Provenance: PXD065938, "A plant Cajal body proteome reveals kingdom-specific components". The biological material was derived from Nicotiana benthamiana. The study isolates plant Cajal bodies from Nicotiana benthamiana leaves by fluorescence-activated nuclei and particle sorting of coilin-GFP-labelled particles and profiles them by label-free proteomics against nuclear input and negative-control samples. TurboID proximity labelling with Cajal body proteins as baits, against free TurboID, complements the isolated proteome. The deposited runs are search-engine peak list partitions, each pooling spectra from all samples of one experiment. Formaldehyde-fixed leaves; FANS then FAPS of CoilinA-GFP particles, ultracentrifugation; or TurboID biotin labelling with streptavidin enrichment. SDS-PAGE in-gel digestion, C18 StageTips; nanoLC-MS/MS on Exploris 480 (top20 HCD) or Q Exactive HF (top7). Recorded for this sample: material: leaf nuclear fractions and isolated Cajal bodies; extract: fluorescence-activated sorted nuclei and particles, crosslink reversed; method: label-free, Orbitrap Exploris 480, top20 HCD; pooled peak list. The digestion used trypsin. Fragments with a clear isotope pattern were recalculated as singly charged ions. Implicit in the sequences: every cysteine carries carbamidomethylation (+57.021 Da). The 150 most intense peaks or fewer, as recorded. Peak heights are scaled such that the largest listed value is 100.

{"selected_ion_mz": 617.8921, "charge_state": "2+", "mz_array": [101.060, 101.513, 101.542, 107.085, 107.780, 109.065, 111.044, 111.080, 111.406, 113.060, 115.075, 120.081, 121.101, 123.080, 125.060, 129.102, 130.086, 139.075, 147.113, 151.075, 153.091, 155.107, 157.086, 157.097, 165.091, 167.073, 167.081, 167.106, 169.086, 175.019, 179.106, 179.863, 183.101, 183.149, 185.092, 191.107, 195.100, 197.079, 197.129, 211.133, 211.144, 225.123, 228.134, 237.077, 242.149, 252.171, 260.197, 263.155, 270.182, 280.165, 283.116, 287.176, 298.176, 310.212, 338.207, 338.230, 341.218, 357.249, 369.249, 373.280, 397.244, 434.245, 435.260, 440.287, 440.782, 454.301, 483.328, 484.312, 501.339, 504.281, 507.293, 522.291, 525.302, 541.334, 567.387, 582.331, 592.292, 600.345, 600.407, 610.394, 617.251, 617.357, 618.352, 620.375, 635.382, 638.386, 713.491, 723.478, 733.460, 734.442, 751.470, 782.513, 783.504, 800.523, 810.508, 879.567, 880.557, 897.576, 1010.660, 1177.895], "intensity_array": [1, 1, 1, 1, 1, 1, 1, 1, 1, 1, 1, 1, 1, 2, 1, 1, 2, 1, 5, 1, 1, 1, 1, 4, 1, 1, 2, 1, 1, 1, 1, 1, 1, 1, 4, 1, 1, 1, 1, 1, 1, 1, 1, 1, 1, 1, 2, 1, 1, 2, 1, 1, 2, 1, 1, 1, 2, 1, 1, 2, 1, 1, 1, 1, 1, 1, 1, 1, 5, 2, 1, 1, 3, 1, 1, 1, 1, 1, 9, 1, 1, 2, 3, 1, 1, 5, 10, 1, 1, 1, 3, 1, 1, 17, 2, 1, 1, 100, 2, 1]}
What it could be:
- (pyro)-QLLPSLVQLLK, 99%
Formula: C59H103N13O15
Calculated mass: 1233.7697 Da
Precursor error: -0.0 ppm
Order not fixed by the main ion series: Q1-L2
Peaks accounted for:
  129.10 y(1)-H2O
  130.09 y(1)-NH3
  147.11 y(1)
  157.10 internal PS-CO
  167.08 internal PS-H2O
  183.15 internal LP-CO
  185.09 internal PS
  197.13 a(2)
  211.14 internal LP
  225.12 b(2)
  228.13 internal VQ
  242.15 internal QL
  260.20 y(2)
  280.17 internal LPS-H2O
  298.18 internal LPS
  310.21 a(3)
  338.21 b(3)
  341.22 internal LVQ
  357.25 y(6)++
  373.28 y(3)
  397.24 internal PSLV
  435.26 b(4)
  440.29 y(8)-H2O++
  440.78 y(8)-NH3++
  454.30 internal LVQL
  483.33 y(4)-H2O
  484.31 y(4)-NH3
  501.34 y(4)
  504.28 b(5)-H2O
  522.29 b(5)
  525.30 internal PSLVQ
  600.41 y(5)
  635.38 b(6)
  638.39 internal PSLVQL
  713.49 y(6)
  734.44 b(7)
  782.51 y(7)-H2O
  783.50 y(7)-NH3
  800.52 y(7)
  879.57 y(8)-H2O
  880.56 y(8)-NH3
  897.58 y(8)
  1010.66 y(9)